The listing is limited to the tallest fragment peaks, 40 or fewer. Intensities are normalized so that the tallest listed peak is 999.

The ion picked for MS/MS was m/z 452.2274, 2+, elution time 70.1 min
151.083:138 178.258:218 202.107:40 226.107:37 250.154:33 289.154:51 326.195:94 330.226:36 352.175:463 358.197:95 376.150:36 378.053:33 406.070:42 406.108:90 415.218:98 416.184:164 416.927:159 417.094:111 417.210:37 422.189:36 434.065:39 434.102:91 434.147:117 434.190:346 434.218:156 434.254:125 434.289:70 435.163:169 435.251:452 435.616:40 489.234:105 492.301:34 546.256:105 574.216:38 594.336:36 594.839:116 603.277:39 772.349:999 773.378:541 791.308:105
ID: YPDLGPEL
Estimated confidence: probable
Mods: none; Chemical formula: C42H62N8O14; Theoretical neutral mass: 902.4385 Da; Bonds covered: 4 of 7; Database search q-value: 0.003; Source protein: Zinc finger protein 710 (ZNF710, Q8N1W2); Residues: 44-51; Protein's organism: Homo sapiens; Order taken from the database: Y1-D3, P6-E7
Labelled peaks: 358.197 is y3; 415.218 is y4; 376.150 is b3; 489.234 is b4; 546.256 is b5; 772.349 is b7

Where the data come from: Organism: Homo sapiens. Sample preparation did not include digestion with a protease. The instrument was Orbitrap Fusion Lumos, and the fragmentation method was CID.